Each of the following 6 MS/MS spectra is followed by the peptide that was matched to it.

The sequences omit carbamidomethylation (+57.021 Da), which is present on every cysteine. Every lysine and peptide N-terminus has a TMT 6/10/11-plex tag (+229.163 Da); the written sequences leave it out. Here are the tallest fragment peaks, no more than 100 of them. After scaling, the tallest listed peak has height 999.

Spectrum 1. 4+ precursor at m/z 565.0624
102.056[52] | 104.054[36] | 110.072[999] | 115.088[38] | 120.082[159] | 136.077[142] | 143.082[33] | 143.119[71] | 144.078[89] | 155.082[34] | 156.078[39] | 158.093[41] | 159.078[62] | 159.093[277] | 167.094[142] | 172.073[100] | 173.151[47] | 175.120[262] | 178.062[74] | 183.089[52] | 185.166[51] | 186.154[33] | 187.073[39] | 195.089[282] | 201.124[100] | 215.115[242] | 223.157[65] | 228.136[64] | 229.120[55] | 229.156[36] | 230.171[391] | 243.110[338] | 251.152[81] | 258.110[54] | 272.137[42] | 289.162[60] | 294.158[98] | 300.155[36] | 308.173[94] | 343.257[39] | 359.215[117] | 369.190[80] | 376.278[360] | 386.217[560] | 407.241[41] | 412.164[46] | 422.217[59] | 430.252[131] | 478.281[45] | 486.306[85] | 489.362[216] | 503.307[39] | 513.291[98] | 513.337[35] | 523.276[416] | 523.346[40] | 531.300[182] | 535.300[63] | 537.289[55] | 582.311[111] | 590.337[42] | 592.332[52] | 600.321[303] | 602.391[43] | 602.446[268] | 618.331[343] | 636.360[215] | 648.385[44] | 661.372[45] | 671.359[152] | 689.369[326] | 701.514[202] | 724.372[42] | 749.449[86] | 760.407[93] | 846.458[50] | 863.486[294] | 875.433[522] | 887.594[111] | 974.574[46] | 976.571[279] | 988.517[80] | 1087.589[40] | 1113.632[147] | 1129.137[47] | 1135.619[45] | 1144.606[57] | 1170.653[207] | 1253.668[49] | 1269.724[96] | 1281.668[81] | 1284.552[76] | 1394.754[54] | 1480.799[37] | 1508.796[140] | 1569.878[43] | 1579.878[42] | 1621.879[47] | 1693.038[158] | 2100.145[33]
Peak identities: 175.120 [y1 +R], 289.162 [y2 +N], 386.217 [y3 +P], 523.276 [y4 +H], 636.360 [y5 +I], 749.449 [y6 +L], 863.486 [y7 +N], 976.571 [y8 +L], 1113.632 [y9 +H], 1170.653 [y10 +G], 1269.724 [y11 +V], 359.215 [b1 +E], 430.252 [b2 +A], 531.300 [b3 +T], 618.331 [b4 +S], 689.369 [b5 +A], 760.407 [b6 +A], 875.433 [b7 +D], 988.517 [b8 +L], 1087.589 [b9 +V], 1144.606 [b10 +G], 1281.668 [b11 +H], 1394.754 [b12 +L], 1508.796 [b13 +N], 1621.879 [b14 +L], 158.093 [y1-NH3], 272.137 [y2-NH3], 369.190 [y3-NH3], 846.458 [y7-NH3], 1480.799 [y13-NH3], 513.291 [b3-H2O], 600.321 [b4-H2O], 671.359 [b5-H2O], 503.307 [a3], 590.337 [a4], 661.372 [a5], 1253.668 [a11], 115.088 [internal AA-CO], 143.082 [internal AA], 159.078 [internal SA], 167.094 [internal GH-CO], 187.073 [internal AD], 195.089 [internal GH], 201.124 [internal DL-CO], 223.157 [internal HL-CO], 228.136 [internal LN], 229.120 [internal DL], 251.152 [internal HL], 258.110 [internal AAD], 294.158 [internal VGH], 300.155 [internal ADL], 308.173 [internal GHL], 407.241 [internal LVGH], 422.217 [internal GHLN], 478.281 [internal HLNL], 102.056 [imm. E], 110.072 [imm. H], 230.171 [cleaved tag]
Suggested sequence: EATSAADLVGHLNLIHPNR
Chance of being right: 0.99
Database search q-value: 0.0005; Source protein: HPr kinase/phosphorylase (hprK, Q0KEN8); Protein's organism: Cupriavidus necator; Measured neutral mass: 2256.220 Da

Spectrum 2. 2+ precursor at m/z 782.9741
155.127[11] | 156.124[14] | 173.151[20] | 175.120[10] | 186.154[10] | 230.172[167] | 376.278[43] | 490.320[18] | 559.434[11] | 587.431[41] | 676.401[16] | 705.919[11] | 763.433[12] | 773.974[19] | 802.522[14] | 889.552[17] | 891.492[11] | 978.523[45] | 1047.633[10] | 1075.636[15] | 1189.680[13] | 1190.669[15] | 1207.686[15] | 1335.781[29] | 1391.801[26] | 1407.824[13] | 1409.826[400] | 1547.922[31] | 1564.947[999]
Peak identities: 376.278 [y1 +K], 490.320 [y2 +N], 676.401 [y3 +W], 763.433 [y4 +S], 891.492 [y6 +GA], 978.523 [y7 +S], 587.431 [b1 +K], 802.522 [b4 +SGA], 889.552 [b5 +S], 1075.636 [b6 +W], 1189.680 [b7 +N], 559.434 [a1], 1047.633 [a6], 773.974 [precursor-H2O++], 1564.947 [precursor], 230.172 [cleaved tag]
Suggested sequence: KSGASWNK
Chance of being right: 0.90
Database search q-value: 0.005; Source protein: Ketol-acid reductoisomerase (NADP(+)) (ilvC, Q0KCU2); Protein's organism: Cupriavidus necator; Measured neutral mass: 1563.934 Da

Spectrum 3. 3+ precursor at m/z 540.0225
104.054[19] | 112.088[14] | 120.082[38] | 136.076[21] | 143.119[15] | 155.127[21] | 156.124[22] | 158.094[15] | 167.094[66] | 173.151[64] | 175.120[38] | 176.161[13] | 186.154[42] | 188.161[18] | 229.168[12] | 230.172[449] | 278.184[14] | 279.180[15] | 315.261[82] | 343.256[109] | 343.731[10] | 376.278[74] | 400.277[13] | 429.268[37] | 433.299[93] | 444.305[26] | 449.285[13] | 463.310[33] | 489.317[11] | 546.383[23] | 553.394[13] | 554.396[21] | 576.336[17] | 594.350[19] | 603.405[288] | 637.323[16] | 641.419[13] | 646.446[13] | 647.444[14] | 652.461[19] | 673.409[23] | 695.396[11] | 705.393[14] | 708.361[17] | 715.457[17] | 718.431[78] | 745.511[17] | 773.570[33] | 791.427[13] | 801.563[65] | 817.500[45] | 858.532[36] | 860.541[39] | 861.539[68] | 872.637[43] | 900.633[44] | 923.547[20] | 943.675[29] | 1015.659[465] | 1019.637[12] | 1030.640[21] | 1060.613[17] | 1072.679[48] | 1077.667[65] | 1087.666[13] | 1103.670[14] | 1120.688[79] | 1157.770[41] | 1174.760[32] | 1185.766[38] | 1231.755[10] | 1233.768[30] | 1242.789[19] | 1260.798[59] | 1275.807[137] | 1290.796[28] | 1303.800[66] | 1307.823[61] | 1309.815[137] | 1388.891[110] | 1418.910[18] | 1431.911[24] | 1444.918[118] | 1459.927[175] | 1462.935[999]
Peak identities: 376.278 [y1 +K], 433.299 [y2 +G], 546.383 [y3 +L], 603.405 [y4 +G], 718.431 [y5 +D], 817.500 [y6 +V], 1174.760 [y7 +K], 1275.807 [y8 +T], 343.256 [b1 +I], 444.305 [b2 +T], 801.563 [b3 +K], 900.633 [b4 +V], 1015.659 [b5 +D], 1072.679 [b6 +G], 1185.766 [b7 +L], 1242.789 [b8 +G], 315.261 [a1], 773.570 [a3], 872.637 [a4], 1157.770 [a7], 673.409 [internal TKVD], 230.172 [cleaved tag]
Suggested sequence: ITKVDGLGK
Chance of being right: 0.99
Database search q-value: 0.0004; Source protein: Hypothetical lipoprotein (H16_B2304, Q0JYT8); Protein's organism: Cupriavidus necator; Measured neutral mass: 1617.046 Da

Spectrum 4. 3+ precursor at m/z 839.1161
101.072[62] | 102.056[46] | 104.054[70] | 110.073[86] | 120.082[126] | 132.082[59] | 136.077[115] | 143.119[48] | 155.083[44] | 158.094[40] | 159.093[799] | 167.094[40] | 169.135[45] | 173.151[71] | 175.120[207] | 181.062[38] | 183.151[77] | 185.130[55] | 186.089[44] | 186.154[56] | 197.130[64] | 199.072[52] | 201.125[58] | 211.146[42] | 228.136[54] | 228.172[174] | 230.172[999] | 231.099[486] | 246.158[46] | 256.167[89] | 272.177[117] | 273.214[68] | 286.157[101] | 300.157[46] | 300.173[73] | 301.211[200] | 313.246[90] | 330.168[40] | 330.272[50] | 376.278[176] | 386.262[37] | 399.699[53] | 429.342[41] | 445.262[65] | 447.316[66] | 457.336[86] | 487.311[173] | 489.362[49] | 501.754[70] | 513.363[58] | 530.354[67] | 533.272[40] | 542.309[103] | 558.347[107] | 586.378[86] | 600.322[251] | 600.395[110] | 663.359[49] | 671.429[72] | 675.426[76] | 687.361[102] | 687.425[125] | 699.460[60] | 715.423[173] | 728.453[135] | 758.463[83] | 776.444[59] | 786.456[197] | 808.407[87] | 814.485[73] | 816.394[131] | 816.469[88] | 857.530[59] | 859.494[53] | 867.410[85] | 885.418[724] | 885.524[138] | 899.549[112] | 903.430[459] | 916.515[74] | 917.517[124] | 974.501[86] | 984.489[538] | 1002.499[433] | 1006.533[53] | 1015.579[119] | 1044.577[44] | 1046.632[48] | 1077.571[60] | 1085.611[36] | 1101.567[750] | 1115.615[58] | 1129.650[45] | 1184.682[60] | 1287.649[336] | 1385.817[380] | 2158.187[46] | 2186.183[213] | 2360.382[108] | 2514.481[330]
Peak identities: 231.099 [y2 +PD], 330.168 [y3 +V], 687.425 [y4 +K], 816.469 [y5 +E], 1044.577 [y7 +DL], 1115.615 [y8 +A], 301.211 [b1 +A], 600.322 [b4 +PSD], 687.361 [b5 +S], 816.394 [b6 +E], 903.430 [b7 +S], 1002.499 [b8 +V], 1101.567 [b9 +V], 1287.649 [b10 +W], 2186.183 [b16], 885.418 [b7-H2O], 984.489 [b8-H2O], 273.214 [a1], 974.501 [a8], 2158.187 [a16], 169.135 [internal VP-CO], 185.130 [internal LA], 197.130 [internal VP], 272.177 [internal WL-CO], 286.157 [internal VW], 300.157 [internal LAD], 300.173 [internal WL], 429.342 [internal KV-CO], 457.336 [internal KV], 487.311 [internal EK], 586.378 [internal EKV], 600.395 [internal LEK], 699.460 [internal LEKV], 715.423 [internal DLEK], 102.056 [imm. E], 159.093 [imm. W], 230.172 [cleaved tag]
Suggested sequence: APSDSESVVWLADLEKVPD
Chance of being right: 0.99
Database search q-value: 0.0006; Source protein: Glutamine-dependent NAD(+) synthetase (nadE, Q0KDM4); Protein's organism: Cupriavidus necator; Measured neutral mass: 2514.326 Da

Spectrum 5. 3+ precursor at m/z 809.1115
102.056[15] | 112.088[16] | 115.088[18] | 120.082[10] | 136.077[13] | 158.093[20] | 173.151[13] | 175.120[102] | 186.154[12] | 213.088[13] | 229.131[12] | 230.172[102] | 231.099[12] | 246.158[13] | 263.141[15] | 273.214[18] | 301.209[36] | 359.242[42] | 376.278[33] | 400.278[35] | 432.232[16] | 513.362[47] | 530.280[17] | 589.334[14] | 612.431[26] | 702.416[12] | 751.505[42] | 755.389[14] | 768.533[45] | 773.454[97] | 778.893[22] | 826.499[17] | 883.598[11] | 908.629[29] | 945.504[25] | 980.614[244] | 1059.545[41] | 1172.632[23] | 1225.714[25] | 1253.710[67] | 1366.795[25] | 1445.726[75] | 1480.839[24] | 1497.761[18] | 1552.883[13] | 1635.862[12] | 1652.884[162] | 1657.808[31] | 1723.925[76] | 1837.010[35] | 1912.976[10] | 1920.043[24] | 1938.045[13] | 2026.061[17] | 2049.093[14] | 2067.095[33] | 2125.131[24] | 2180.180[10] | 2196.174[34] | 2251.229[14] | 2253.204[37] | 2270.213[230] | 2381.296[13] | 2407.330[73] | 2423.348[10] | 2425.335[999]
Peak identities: 175.120 [y1 +R], 246.158 [y2 +A], 359.242 [y3 +L], 589.334 [y5 +TE], 702.416 [y6 +L], 773.454 [y7 +A], 945.504 [y9 +GD], 1059.545 [y10 +N], 530.280 [y10++], 1172.632 [y11 +I], 1445.726 [y14 +GSE], 1657.808 [y16 +PD], 1912.976 [y18 +VR], 2026.061 [y19 +L], 2125.131 [y20 +V], 301.209 [b1 +A], 400.278 [b2 +V], 513.362 [b3 +L], 612.431 [b4 +V], 768.533 [b5 +R], 980.614 [b7 +PD], 1253.710 [b10 +GSE], 1366.795 [b11 +I], 1480.839 [b12 +N], 1652.884 [b14 +GD], 1723.925 [b15 +A], 1837.010 [b16 +L], 1938.045 [b17 +T], 2067.095 [b18 +E], 2180.180 [b19 +L], 2251.229 [b20 +A], 158.093 [y1-NH3], 229.131 [y2-NH3], 751.505 [b5-NH3], 1635.862 [b14-NH3], 1920.043 [b17-H2O], 2049.093 [b18-H2O], 273.214 [a1], 1225.714 [a10], 2425.335 [precursor], 213.088 [internal PD], 231.099 [internal TE], 102.056 [imm. E], 112.088 [imm. R-NH3], 230.172 [cleaved tag]
Suggested sequence: AVLVRPDGSEINGDALTELAR
Chance of being right: 0.99
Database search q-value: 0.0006; Source protein: DNA gyrase subunit B (gyrB, Q0KFR6); Protein's organism: Cupriavidus necator; Measured neutral mass: 2424.313 Da

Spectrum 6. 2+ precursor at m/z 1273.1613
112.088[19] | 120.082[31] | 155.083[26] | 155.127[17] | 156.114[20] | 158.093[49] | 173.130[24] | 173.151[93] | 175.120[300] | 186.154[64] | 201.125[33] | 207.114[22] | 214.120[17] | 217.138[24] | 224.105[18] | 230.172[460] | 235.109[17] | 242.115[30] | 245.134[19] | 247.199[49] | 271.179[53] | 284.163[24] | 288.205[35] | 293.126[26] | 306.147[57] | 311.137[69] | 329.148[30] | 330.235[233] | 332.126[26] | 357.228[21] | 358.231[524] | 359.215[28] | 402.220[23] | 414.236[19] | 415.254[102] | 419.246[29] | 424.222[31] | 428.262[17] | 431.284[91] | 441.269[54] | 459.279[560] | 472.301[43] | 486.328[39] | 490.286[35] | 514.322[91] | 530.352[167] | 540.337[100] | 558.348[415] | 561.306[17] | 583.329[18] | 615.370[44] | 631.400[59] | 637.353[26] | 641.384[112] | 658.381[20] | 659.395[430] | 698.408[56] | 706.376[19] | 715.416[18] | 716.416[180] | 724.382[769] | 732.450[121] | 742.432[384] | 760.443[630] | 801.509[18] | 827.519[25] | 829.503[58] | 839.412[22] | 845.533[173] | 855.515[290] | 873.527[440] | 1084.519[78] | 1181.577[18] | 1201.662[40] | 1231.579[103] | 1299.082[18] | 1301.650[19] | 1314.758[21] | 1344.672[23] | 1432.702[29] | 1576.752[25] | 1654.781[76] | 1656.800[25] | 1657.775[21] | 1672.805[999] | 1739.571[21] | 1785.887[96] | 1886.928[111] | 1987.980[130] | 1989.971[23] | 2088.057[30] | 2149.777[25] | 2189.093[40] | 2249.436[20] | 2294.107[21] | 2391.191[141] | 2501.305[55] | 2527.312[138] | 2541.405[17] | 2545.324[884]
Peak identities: 175.120 [y1 +R], 288.205 [y2 +I], 419.246 [y3 +M], 490.286 [y4 +A], 637.353 [y5 +F], 724.382 [y6 +S], 839.412 [y7 +D], 1084.519 [y10 +SSA], 1231.579 [y11 +F], 1344.672 [y12 +I], 1672.805 [y16], 1785.887 [y17 +L], 1886.928 [y18 +T], 1987.980 [y19 +T], 358.231 [b1 +Q], 459.279 [b2 +T], 558.348 [b3 +V], 659.395 [b4 +T], 760.443 [b5 +T], 873.527 [b6 +L], 1201.662 [b10], 1314.758 [b11 +I], 158.093 [y1-NH3], 271.179 [y2-NH3], 402.220 [y3-NH3], 706.376 [y6-H2O], 1654.781 [y16-H2O], 441.269 [b2-H2O], 540.337 [b3-H2O], 641.384 [b4-H2O], 742.432 [b5-H2O], 855.515 [b6-H2O], 330.235 [a1], 431.284 [a2], 530.352 [a3], 631.400 [a4], 732.450 [a5], 845.533 [a6], 2545.324 [precursor], 155.083 [internal PG], 173.130 [internal TV-CO], 201.125 [internal TV], 207.114 [internal FS-CO], 217.138 [internal MI-CO], 224.105 [internal PGS-H2O], 235.109 [internal FS], 242.115 [internal PGS], 245.134 [internal MI], 306.147 [internal SFA], 329.148 [internal PGSS], 415.254 [internal VTTL], 112.088 [imm. R-NH3], 120.082 [imm. F], 230.172 [cleaved tag]
Suggested sequence: QTVTTLPGSSIFSSADSFAMIR
Chance of being right: 0.99
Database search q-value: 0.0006; Source protein: CoA transferase subunit B (H16_A1332, Q0KBZ9); Protein's organism: Cupriavidus necator; Measured neutral mass: 2544.308 Da

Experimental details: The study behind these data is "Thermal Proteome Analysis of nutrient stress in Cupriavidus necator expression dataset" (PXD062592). The sample originates from Cupriavidus necator H16. Protease for the digest: trypsin. The data come from Q Exactive. Processing: isotope clusters collapsed and converted to charge 1; other peaks left as measured.